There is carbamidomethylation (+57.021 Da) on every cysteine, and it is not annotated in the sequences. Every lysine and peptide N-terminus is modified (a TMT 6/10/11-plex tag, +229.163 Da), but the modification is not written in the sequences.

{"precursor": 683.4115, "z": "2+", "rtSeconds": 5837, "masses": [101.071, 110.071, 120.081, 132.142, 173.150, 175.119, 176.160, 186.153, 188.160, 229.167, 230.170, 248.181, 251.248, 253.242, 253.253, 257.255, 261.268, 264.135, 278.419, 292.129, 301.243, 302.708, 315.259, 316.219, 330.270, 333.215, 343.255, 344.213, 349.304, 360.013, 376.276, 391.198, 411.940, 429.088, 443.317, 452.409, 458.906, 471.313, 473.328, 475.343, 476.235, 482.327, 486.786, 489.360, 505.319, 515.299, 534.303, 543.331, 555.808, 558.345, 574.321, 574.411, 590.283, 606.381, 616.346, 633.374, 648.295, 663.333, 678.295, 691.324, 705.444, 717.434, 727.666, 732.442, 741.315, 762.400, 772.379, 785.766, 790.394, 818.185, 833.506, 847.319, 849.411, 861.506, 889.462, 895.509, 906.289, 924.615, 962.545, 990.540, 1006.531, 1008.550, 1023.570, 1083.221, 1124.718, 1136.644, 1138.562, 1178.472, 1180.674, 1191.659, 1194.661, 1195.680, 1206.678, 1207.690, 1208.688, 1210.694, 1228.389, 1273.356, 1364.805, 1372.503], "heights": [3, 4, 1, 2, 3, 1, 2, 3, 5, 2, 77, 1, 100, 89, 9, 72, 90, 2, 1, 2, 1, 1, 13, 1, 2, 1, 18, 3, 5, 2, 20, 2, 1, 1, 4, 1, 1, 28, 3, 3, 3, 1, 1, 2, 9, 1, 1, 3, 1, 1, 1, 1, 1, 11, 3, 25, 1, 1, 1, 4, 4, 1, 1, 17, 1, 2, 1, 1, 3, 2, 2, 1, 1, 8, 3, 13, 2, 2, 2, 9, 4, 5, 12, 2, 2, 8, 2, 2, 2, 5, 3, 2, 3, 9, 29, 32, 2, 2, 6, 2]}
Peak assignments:
376.276: y1 +K
505.319: y2 +E
633.374: y3 +Q
732.442: y4 +V
895.509: y5 +Y
1023.570: y6 +Q
343.255: b1 +L
471.313: b2 +Q
861.506: b5 +YVQ
990.540: b6 +E
616.346: y3-NH3
315.259: a1
443.317: a2
606.381: a3
833.506: a5
962.545: a6
391.198: int QYV
101.071: Q immonium
230.170: cleaved tag
First choice: LQYVQEK [near certain, 98%]
Mods: only the fixed ones
Elemental formula: C57[13C]8H106N12[15N]2O17
Bonds covered: 6 of 6
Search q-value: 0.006

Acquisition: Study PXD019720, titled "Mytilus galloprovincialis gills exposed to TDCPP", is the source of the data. The sample analysed here came from Mytilus galloprovincialis. Sample conditions: run type: fraction series; material: gills; mixed conditions: control, solvent control (acetone) and TDCPP 10 µg/L at 7 and 28 days; extract: high pH reversed-phase peptide fraction; fraction: fraction 5. Enzymatic digestion was performed using trypsin. What were the spectra measured on? LTQ Orbitrap Elite.